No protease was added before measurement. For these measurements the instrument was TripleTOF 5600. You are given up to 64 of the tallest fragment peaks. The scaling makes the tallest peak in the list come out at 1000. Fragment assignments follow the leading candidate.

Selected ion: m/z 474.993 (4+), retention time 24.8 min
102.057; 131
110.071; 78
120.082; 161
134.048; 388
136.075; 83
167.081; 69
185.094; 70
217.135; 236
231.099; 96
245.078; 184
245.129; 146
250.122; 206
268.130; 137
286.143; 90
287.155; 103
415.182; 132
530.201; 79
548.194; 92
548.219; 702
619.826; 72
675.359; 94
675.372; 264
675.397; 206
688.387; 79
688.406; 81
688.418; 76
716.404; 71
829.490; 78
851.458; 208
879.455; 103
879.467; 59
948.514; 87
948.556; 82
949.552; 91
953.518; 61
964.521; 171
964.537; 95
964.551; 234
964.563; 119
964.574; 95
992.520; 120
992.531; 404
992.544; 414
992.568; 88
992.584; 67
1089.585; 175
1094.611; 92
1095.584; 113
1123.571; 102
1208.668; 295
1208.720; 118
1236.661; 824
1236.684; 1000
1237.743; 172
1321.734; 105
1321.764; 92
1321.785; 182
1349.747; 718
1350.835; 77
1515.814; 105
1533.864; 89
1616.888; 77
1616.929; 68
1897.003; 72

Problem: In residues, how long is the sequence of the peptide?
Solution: Number of residues: 15.

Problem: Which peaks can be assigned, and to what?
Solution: 102.057 -> Imm-E; 110.071 -> Imm-H; 120.082 -> Imm-F; 134.048 -> y1; 136.075 -> Imm-Y; 167.081 -> int PS-H2O; 185.094 -> int PS; 217.135 -> int PF-CO; 231.099 -> int TE; 245.078 -> y2-H2O; 245.129 -> int PF; 268.130 -> int PST-H2O; 286.143 -> int PST; 287.155 -> b2-NH3; 415.182 -> int PSTE; 530.201 -> y5-H2O; 548.219 -> y5; 675.372 -> b10++; 688.406 -> a5; 716.404 -> b5; 851.458 -> a6; 879.467 -> b6; 964.551 -> a7; 992.544 -> b7; 1089.585 -> b8; 1208.668 -> a9; 1236.661 -> b9; 1321.764 -> a10; 1349.747 -> b10; 1515.814 -> b12-H2O; 1533.864 -> b12; 1616.888 -> b13-H2O

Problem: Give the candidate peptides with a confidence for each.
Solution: {"FRKFHYLPFLPSTED": 0.99}

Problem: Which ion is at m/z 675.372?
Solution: The peak at m/z 675.372 is assigned to b10++, which represents the first 10 residues (FRKFHYLPFL), charge 2+.

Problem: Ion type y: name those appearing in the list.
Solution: y1 and y5.